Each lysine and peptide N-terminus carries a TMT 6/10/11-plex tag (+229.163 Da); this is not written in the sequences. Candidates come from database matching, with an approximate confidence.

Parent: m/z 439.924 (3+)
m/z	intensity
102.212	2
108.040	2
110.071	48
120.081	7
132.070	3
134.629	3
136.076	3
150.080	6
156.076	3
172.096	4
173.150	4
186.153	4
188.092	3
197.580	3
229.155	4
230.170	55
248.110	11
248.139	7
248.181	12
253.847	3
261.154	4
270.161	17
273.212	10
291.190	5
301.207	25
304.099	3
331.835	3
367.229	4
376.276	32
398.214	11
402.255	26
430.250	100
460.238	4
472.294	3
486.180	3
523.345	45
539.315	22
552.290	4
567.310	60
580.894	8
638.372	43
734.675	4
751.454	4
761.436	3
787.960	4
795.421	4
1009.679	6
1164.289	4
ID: AEHLDFK (firm)
Calculated monoisotopic mass: 1316.7494 Da
Matched intensity: 76%
Backbone bonds with an ion: 6 of 6
Protein: E3 SUMO-protein ligase RanBP2 (RANBP2, A0A8C0PI74)
Residues: 3201-3207
Protein's organism: Canis lupus
Neutral mass: 1316.750 Da
Ion assignments: 110.071 -> immonium H, 120.081 -> immonium F, 230.170 -> whole tag, 273.212 -> a1, 301.207 -> b1, 367.229 -> y4-H2O^2, 376.276 -> y1, 398.214 -> b5^2, 402.255 -> a2, 430.250 -> b2, 523.345 -> y2, 539.315 -> a3, 567.310 -> b3, 638.372 -> y3, 751.454 -> y4, 795.421 -> b5

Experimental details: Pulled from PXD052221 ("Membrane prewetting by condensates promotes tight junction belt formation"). Source species: Canis lupus familiaris. Digestion of the proteins employed trypsin. Mass spectrometer used: Orbitrap Fusion Lumos.